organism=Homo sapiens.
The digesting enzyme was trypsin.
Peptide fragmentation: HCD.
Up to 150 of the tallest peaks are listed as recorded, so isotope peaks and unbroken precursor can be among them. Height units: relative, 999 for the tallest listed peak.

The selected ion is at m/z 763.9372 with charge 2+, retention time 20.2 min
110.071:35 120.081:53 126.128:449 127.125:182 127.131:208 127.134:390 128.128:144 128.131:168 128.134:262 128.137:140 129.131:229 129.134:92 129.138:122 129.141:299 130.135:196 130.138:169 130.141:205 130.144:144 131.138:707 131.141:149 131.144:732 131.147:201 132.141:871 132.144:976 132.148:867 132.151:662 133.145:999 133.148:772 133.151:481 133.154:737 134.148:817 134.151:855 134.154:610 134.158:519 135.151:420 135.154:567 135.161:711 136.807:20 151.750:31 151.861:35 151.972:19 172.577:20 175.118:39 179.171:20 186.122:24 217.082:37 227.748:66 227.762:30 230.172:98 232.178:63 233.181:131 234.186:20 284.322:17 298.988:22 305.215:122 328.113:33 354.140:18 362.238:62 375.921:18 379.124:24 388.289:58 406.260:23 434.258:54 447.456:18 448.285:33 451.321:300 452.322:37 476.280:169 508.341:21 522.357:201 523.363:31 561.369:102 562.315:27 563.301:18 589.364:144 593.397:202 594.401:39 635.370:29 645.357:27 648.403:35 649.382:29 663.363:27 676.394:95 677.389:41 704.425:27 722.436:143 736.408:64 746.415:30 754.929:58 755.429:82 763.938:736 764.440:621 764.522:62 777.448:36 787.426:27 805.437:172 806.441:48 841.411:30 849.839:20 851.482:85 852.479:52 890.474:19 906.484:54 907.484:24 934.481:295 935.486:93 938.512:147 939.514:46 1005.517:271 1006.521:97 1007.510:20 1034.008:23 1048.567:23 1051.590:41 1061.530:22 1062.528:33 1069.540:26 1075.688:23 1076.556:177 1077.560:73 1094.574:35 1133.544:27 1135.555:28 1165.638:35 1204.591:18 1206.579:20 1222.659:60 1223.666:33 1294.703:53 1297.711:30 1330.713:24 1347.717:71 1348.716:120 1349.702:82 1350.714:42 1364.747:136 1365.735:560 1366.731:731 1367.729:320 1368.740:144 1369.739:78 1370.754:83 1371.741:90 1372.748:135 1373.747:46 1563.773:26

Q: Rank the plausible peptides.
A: [+304.2071]-GNLSEEAAK[+304.2071]
Chance of being right: 99%
Close rivals: none in contention

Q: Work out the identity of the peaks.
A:
ion	m/z
y1 +K[+304.2071]	451.321
y2 +A	522.357
y3 +A	593.397
y4 +E	722.436
y5 +E	851.482
y6 +S	938.512
y7 +L	1051.590
y8 +N	1165.638
b1 +[+304.2071]-G	362.238
b2 +N	476.280
b3 +L	589.364
b4 +S	676.394
b5 +E	805.437
b6 +E	934.481
b7 +A	1005.517
b8 +A	1076.556
y4-H2O	704.425
b5-H2O	787.426
a2	448.285
a3	561.369
a4	648.403
a5	777.448
a6	906.484
a8	1048.567
prec-H2O^2+	754.929
prec-NH3^2+	755.429
prec^2+	763.938
internal-SE	217.082
tag ion	305.215
tag reporter	126.128
tag reporter	127.125
tag reporter	127.131
tag reporter	127.134
tag reporter	128.128
tag reporter	128.131
tag reporter	128.134
tag reporter	128.137
tag reporter	129.131
tag reporter	129.134
tag reporter	129.138
tag reporter	129.141
tag reporter	130.135
tag reporter	130.138
tag reporter	130.141
tag reporter	130.144
tag reporter	131.138
tag reporter	131.141
tag reporter	131.144
tag reporter	131.147
tag reporter	132.141
tag reporter	132.144
tag reporter	132.148
tag reporter	132.151
tag reporter	133.145
tag reporter	133.148
tag reporter	133.151
tag reporter	133.154
tag reporter	134.148
tag reporter	134.151
tag reporter	134.154
tag reporter	134.158
tag reporter	135.151
tag reporter	135.154
tag reporter	135.161
y1 isotope	452.322
y2 isotope	523.363
y3 isotope	594.401
prec^2+ isotope	764.440
b5 isotope	806.441
y5 isotope	852.479
a6 isotope	907.484
b6 isotope	935.486
y6 isotope	939.514
b7 isotope	1006.521
b8 isotope	1077.560

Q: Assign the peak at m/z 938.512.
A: The peak at m/z 938.512 belongs to y6, i.e. the last 6 residues (SEEAAK), charge 1+.

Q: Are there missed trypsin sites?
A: Zero missed sites.